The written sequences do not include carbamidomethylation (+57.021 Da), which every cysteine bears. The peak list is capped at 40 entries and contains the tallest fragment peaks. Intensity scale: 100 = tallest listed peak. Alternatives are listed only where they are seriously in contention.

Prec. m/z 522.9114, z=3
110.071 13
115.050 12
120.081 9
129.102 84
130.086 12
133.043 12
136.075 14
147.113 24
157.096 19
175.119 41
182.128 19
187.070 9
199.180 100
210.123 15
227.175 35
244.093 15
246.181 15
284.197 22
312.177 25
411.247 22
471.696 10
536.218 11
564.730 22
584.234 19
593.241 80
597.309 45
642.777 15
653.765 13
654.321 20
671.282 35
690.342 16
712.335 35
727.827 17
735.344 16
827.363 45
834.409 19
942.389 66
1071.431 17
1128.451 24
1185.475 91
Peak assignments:
120.081 Imm-F
129.102 y1-H2O
130.086 y1-NH3
133.043 Imm-C(cam)
147.113 y1
246.181 y2
690.342 y6
Top hit: QFLECAQNQSDVK, probability 90%
Chemical formula: C65H103N19O24S; Calculated monoisotopic mass: 1565.7144 Da; Precursor mass error: -1.3 ppm; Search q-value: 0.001; Neutral mass: 1565.712 Da

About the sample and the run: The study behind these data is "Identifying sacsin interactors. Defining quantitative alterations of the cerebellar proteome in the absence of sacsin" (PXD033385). Species listed for the study: Homo sapiens and Mus musculus. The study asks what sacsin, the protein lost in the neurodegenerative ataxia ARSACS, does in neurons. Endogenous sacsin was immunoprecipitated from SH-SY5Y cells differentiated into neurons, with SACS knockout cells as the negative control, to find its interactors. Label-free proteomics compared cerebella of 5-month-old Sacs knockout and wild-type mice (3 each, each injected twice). The sample: strain: C57BL/6; material: cerebellum; genotype: wild type; extract: whole tissue lysate (8 M urea); method: Orbitrap Exploris 480. Cleaved with trypsin. Fragmentation by HCD.